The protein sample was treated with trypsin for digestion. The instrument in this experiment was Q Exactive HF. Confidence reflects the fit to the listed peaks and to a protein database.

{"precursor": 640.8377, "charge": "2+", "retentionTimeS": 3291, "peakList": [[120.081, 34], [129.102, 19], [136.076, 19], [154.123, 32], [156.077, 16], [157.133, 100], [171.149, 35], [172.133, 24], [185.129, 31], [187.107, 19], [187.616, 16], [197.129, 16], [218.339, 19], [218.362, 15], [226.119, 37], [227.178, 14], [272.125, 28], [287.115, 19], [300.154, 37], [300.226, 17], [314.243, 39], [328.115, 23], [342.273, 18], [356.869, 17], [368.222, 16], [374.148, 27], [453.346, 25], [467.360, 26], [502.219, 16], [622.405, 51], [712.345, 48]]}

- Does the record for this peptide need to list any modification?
  No modifications to list.

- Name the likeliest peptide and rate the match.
  AIDVGIPQLSMH (confidence 0.99)

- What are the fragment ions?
  * 156.08 = y1
* 287.12 = y2
* 374.15 = y3
* 712.35 = y6
* 185.13 = b2
* 300.15 = b3
* 157.13 = a2
* 272.13 = int DVG

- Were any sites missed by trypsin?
  The peptide contains none.

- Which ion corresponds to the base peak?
  The peak at m/z 157.133 belongs to a2, i.e. the first 2 residues (AI), charge 1+, minus CO.